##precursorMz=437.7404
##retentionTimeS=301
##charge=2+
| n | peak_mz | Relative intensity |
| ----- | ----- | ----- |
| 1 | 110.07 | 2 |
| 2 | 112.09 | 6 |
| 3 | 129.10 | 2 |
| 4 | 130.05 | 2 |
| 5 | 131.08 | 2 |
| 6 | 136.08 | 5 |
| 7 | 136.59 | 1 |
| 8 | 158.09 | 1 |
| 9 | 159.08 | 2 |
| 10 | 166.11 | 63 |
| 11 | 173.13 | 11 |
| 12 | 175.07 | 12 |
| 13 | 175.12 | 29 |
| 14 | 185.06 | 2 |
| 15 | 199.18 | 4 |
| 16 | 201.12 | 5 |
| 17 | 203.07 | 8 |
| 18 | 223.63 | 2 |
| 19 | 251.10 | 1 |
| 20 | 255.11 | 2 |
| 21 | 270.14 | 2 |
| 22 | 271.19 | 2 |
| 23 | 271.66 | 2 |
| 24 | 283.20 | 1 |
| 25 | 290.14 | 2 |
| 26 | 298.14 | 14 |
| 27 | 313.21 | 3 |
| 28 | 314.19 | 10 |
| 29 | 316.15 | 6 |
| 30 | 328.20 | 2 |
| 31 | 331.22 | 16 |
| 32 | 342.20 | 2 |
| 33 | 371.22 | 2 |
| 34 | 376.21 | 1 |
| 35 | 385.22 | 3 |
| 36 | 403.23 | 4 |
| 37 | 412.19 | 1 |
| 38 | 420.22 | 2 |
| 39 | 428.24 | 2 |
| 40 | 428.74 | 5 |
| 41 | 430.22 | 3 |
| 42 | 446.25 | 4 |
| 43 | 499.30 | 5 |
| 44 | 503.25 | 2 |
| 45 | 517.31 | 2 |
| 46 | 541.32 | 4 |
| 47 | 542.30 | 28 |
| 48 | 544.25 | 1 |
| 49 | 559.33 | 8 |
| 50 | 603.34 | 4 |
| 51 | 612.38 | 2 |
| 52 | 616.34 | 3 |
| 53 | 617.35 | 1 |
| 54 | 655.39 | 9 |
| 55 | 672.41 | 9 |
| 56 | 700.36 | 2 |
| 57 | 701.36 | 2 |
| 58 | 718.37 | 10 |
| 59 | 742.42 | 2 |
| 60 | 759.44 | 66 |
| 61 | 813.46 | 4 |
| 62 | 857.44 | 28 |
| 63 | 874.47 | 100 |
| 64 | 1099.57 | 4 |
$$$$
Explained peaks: 175.12 (y(1) +R), 331.22 (y(2) +R), 446.25 (y(3) +D), 559.33 (y(4) +I), 672.41 (y(5) +L), 759.44 (y(6) +S), 203.07 (b(2) +DS), 316.15 (b(3) +L), 544.25 (b(5) +ID), 700.36 (b(6) +R), 158.09 (y(1)-NH3), 313.21 (y(2)-H2O), 314.19 (y(2)-NH3), 428.24 (y(3)-H2O), 541.32 (y(4)-H2O), 542.30 (y(4)-NH3), 271.66 (y(4)-NH3^2+), 655.39 (y(5)-NH3), 328.20 (y(5)-NH3^2+), 742.42 (y(6)-NH3), 371.22 (y(6)-H2O^2+), 185.06 (b(2)-H2O), 298.14 (b(3)-H2O), 175.07 (a(2)), 428.74 (prec-H2O^2+), 874.47 (prec), 173.13 (internal-SL-CO), 201.12 (internal-SL), 342.20 (internal-LID), 385.22 (internal-IDR), 112.09 (immonium R-NH3)
Proposed sequence: DSLIDRR
Match confidence: near certain
Mods: none; Chemical formula: C35H63N13O13; Precursor mass error: -0.7 ppm; Explained intensity: 69%; Bonds covered: 6 of 6; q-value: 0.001; Residues the ladder does not order: none

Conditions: Enzyme: trypsin. Tandem mass spectra were obtained on Orbitrap Fusion Lumos.